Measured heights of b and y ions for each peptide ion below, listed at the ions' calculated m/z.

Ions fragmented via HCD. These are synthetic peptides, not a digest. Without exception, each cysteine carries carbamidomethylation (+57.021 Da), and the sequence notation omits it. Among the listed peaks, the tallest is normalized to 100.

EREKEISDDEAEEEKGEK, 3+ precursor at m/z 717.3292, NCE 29
- 147.113(36) y1
- 276.155(8) y2
- 286.151(8) b2
- 333.177(54) y3
- 336.669(12) b5(2+)
- 360.182(3) y6(2+)
- 393.211(31) b6(2+)
- 415.194(7) b3
- 424.703(11) y7(2+)
- 436.727(20) b7(2+)
- 460.222(38) y8(2+)
- 461.272(41) y4
- 494.241(74) b8(2+)
- 524.743(28) y9(2+)
- 543.289(17) b4
- 551.754(100) b9(2+)
- 582.257(32) y10(2+)
- 590.314(33) y5
- 616.276(58) b10(2+)
- 639.770(12) y11(2+)
- 651.794(49) b11(2+)
- 672.331(43) b5
- 683.286(32) y12(2+)
- 716.315(35) b12(2+)
- 719.357(73) y6
- 739.828(15) y13(2+)
- 780.837(26) b13(2+)
- 785.415(29) b6
- 804.350(5) y14(2+)
- 845.358(25) b14(2+)
- 848.400(84) y7
- 868.397(4) y15(2+)
- 872.447(11) b7
- 909.405(17) b15(2+)
- 919.437(89) y8
- 932.918(4) y16(2+)
- 937.916(15) b16(2+)
- 987.474(22) b8
- 1002.437(41) b17(2+)
- 1048.479(31) y9
- 1102.501(21) b9
- 1163.506(28) y10
- 1231.544(12) b10
- 1278.533(21) y11
- 1302.581(7) b11
- 1365.565(24) y12
- 1431.623(3) b12

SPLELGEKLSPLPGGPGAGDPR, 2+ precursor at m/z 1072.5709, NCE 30
- 175.119(3) y1
- 185.092(1) b2
- 272.172(100) y2
- 298.176(2) b3
- 387.199(1) y3
- 427.219(7) b4
- 444.220(1) y4
- 497.259(1) y11(2+)
- 540.303(4) b5
- 597.324(2) b6
- 669.331(1) y7
- 709.891(1) y15(2+)
- 709.898(1) b14(2+)
- 726.353(5) y8
- 726.367(5) b7
- 783.374(1) y9
- 802.923(1) y17(2+)
- 854.462(3) b8
- 859.465(2) y18(2+)
- 880.427(9) y10
- 923.987(1) y19(2+)
- 967.546(7) b9
- 993.511(1) y11
- 1054.578(9) b10
- 1090.564(10) y12
- 1177.596(8) y13
- 1264.715(5) b12
- 1290.680(5) y14
- 1418.775(3) y15
- 1418.789(3) b14
- 1475.810(1) b15
- 1604.839(2) y17
- 1700.922(1) b18
- 1717.923(1) y18
- 1872.970(9) b20

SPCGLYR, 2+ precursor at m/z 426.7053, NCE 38
- 175.119(84) y1
- 185.092(12) b2
- 338.182(12) y2
- 383.189(11) y6(2+)
- 451.266(7) y3
- 508.288(57) y4
- 668.318(100) y5
- 765.371(6) y6

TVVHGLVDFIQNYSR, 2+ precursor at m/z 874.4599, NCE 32
- 175.119(8) y1
- 201.123(33) b2
- 262.151(2) y2
- 300.192(4) b3
- 425.214(4) y3
- 437.251(22) b4
- 494.272(19) b5
- 539.257(8) y4
- 607.356(15) b6
- 667.316(12) y5
- 706.425(9) b7
- 724.868(90) y12(2+)
- 774.402(21) y13(2+)
- 780.400(8) y6
- 821.452(7) b8
- 823.936(2) y14(2+)
- 927.468(32) y7
- 968.520(5) b9
- 1042.495(37) y8
- 1081.604(4) b10
- 1141.564(41) y9
- 1209.663(2) b11
- 1254.648(23) y10
- 1311.669(100) y11
- 1323.706(2) b12
- 1448.728(22) y12
- 1547.797(5) y13

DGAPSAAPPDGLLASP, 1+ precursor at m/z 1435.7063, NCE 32
- 244.093(1) b3
- 341.146(2) b4
- 499.215(2) b6
- 570.252(6) b7
- 667.305(2) b8
- 769.409(5) y8
- 866.462(100) y9
- 936.406(1) b11
- 937.499(2) y10
- 1049.490(3) b12
- 1162.574(2) b13
- 1233.611(2) b14
- 1320.643(1) b15

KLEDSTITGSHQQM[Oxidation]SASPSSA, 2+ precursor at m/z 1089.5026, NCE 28
- 177.087(5) y2
- 242.186(6) b2
- 264.119(7) y3
- 361.172(100) y4
- 371.229(8) b3
- 448.204(33) y5
- 486.256(27) b4
- 519.241(3) y6
- 573.288(4) b5
- 606.273(3) y7
- 674.336(7) b6
- 713.352(3) b13(2+)
- 753.308(3) y8
- 786.870(3) b14(2+)
- 787.420(19) b7
- 830.386(3) b15(2+)
- 865.904(5) b16(2+)
- 881.367(2) y9
- 888.467(10) b8
- 909.420(8) b17(2+)
- 1009.425(4) y10
- 1146.484(5) y11
- 1169.580(10) b11
- 1290.538(6) y13
- 1297.638(5) b12
- 1391.586(6) y14
- 1425.697(3) b13

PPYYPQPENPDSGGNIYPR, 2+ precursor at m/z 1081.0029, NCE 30
- 175.119(3) y1
- 195.113(9) b2
- 272.172(13) y2
- 358.176(45) b3
- 435.235(10) y3
- 521.239(100) b4
- 538.262(3) y10(2+)
- 618.292(6) b5
- 708.331(18) y13(2+)
- 719.383(3) y6
- 746.351(35) b6
- 776.405(3) y7
- 820.887(25) y15(2+)
- 863.437(60) y8
- 902.418(17) y16(2+)
- 972.446(9) b8
- 983.950(2) y17(2+)
- 1032.477(9) y18(2+)
- 1075.517(44) y10
- 1086.489(12) b9
- 1189.560(17) y11
- 1298.569(11) b11
- 1318.602(3) y12
- 1415.655(65) y13
- 1543.714(5) y14
- 1640.766(56) y15
- 1803.830(2) y16